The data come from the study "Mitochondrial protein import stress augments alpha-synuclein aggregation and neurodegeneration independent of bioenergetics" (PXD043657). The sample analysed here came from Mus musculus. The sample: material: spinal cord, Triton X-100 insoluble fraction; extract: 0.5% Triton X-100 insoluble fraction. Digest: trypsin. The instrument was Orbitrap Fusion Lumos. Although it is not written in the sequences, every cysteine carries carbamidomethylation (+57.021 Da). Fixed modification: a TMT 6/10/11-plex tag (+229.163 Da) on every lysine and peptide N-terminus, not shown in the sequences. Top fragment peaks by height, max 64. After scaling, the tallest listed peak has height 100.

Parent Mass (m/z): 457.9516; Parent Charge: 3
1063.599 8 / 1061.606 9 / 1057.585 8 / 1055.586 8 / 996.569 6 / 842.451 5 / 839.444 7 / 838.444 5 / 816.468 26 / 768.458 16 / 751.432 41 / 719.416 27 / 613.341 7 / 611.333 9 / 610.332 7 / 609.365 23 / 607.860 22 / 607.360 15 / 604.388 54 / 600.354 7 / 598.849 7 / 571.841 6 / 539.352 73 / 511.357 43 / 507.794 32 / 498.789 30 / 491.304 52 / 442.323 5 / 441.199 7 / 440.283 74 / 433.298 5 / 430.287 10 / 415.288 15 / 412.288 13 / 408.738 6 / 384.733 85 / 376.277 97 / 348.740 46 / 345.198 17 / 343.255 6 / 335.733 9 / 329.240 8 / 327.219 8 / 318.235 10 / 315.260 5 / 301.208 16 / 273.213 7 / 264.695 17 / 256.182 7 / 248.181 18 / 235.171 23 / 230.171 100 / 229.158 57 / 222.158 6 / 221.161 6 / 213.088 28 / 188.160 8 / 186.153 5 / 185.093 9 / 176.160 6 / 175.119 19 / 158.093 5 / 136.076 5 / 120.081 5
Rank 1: ARVPDLDK (0.99)
Mods: only the fixed ones
Calculated mass: 1370.8287 Da
Cleavages seen: 7 of 7
Protein match: Gamma-aminobutyric acid receptor-associated protein-like 1 (Gabarapl1, Q8R3R8)
Organism: Mus musculus
Observed mass: 1370.833 Da
Order not shown by the fragments: none
Peak annotations:
  376.277 y(1)
  491.304 y(2)
  604.388 y(3)
  719.416 y(4)
  816.468 y(5)
  408.738 y(5)^2
  301.208 b(1)
  229.158 b(2)^2
  327.219 b(4)^2
  768.458 b(5)
  384.733 b(5)^2
  996.569 b(7)
  498.789 b(7)^2
  440.283 b(2)-NH3
  539.352 b(3)-NH3
  751.432 b(5)-NH3
  273.213 a(1)
  185.093 internal PD-CO
  213.088 internal PD
  441.199 internal PDLD
  230.171 cleaved tag